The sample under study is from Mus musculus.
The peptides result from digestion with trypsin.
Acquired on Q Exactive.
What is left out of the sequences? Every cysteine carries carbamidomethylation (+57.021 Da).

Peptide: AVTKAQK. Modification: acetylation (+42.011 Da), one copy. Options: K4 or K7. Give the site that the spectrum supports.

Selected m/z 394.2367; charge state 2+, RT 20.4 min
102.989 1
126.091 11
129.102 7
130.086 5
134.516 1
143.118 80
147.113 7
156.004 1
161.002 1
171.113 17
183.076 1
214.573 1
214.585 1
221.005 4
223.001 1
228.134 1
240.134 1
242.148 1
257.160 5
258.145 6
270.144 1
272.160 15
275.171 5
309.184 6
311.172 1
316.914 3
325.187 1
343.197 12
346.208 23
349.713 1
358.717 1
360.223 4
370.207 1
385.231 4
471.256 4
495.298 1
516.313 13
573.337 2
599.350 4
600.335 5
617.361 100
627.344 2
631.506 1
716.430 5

K4, not K7, is consistent with y1 at 147.113, y2 at 275.171 and y3 at 346.208. The position is K4, as in AVTK(+42.01)AQK.

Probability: 0.99
Peaks accounted for:
| m/z | ion |
|---|---|
| 126.091 | immonium K(ac)-NH3 |
| 129.102 | y1-H2O |
| 130.086 | y1-NH3 |
| 143.118 | a2 |
| 147.113 | y1 |
| 171.113 | b2 |
| 242.148 | internal K(+42.01)A |
| 257.160 | y2-H2O |
| 258.145 | y2-NH3 |
| 272.160 | b3 |
| 275.171 | y2 |
| 309.184 | y5²⁺ |
| 325.187 | internal TK(+42.01)A-H2O |
| 343.197 | internal TK(+42.01)A |
| 346.208 | y3 |
| 349.713 | y6-H2O²⁺ |
| 358.717 | y6²⁺ |
| 370.207 | internal K(+42.01)AQ |
| 385.231 | p-H2O²⁺ |
| 471.256 | internal TK(+42.01)AQ |
| 516.313 | y4 |
| 599.350 | y5-H2O |
| 600.335 | y5-NH3 |
| 617.361 | y5 |
| 716.430 | y6 |